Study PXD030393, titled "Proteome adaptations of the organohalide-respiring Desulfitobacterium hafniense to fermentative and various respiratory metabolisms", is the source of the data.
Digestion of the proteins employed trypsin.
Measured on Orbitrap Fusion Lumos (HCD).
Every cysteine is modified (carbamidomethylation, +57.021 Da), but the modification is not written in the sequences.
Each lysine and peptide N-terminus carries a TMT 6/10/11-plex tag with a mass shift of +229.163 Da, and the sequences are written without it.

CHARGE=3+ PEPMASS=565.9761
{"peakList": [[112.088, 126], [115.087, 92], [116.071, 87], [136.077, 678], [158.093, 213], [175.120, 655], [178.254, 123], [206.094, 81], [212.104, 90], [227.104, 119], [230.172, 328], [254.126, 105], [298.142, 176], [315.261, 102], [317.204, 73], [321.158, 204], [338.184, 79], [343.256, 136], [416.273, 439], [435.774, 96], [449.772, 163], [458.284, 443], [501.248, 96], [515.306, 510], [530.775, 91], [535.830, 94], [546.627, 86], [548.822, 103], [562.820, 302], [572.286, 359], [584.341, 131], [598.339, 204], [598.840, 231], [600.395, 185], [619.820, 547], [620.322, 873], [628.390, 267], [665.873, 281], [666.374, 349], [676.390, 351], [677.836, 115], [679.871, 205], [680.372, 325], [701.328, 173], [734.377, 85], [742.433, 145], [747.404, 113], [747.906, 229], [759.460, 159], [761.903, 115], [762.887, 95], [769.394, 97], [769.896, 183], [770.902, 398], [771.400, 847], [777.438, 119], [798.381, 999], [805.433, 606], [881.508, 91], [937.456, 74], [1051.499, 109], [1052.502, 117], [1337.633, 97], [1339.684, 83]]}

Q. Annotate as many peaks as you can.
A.
* 112.088 = R-NH3 immonium
* 136.077 = Y immonium
* 158.093 = y1-NH3
* 175.120 = y1
* 227.104 = internal-PE
* 230.172 = intact tag
* 298.142 = internal-PEA
* 315.261 = a1
* 321.158 = y2-NH3
* 338.184 = y2
* 343.256 = b1
* 449.772 = b6++
* 458.284 = b2
* 501.248 = y3
* 515.306 = b3
* 562.820 = b8++
* 572.286 = y4
* 598.339 = b9++
* 598.840 = b9++ isotope
* 600.395 = a4
* 619.820 = y10++
* 628.390 = b4
* 679.871 = b10++
* 680.372 = b10++ isotope
* 701.328 = y5
* 742.433 = b5
* 798.381 = y6
* 881.508 = b6-NH3
* 937.456 = y7-NH3
* 1051.499 = y8-NH3
* 1052.502 = y8-NH3 isotope

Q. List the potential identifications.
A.
1. LDGLNRPEAYYR (confident)

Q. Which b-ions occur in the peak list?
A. b1, b2, b3, b4, b5, b6, b8, b9 and b10.